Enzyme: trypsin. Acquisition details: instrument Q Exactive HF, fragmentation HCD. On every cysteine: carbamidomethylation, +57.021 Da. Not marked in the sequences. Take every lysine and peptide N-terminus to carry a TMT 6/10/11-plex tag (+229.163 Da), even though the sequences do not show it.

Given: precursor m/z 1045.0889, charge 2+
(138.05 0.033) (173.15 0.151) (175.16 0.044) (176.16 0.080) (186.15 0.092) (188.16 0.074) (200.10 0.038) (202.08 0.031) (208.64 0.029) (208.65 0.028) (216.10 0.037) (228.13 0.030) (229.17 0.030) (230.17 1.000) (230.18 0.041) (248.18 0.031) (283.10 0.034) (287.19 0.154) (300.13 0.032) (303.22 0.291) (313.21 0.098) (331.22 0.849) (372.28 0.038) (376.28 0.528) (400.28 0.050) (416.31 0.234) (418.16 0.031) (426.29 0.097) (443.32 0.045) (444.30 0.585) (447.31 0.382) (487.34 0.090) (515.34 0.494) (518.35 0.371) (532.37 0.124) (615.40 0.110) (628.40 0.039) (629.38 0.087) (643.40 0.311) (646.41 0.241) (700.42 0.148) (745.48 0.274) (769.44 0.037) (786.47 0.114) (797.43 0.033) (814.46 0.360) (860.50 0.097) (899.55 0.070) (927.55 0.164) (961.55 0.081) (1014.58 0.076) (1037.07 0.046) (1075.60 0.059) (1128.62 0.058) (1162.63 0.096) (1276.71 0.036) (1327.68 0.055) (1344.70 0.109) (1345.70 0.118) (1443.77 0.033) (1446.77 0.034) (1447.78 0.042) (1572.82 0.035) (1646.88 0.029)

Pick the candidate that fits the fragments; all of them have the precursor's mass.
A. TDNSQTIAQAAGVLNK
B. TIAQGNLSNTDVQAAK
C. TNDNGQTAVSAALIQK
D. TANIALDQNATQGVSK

Chosen: B (TIAQGNLSNTDVQAAK).

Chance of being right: 0.99
Matched peaks:
200.10,internal-AQ
202.08,internal-SN
216.10,internal-NT
228.13,internal-NL
230.17,tag ion
300.13,internal-QGN
303.22,a1
331.22,b1
376.28,y1
416.31,a2
418.16,internal-SNTD
426.29,b2-H2O
444.30,b2
447.31,y2
487.34,a3
515.34,b3
518.35,y3
615.40,a4
628.40,y4-H2O
629.38,y4-NH3
643.40,b4
646.41,y4
700.42,b5
745.48,y5
786.47,a6
797.43,b6-NH3
814.46,b6
860.50,y6
899.55,a7
927.55,b7
961.55,y7
1014.58,b8
1075.60,y8
1128.62,b9
1162.63,y9
1327.68,b11-NH3
1344.70,b11
1345.70,b11 isotope
1443.77,b12
1446.77,y12
1447.78,y12 isotope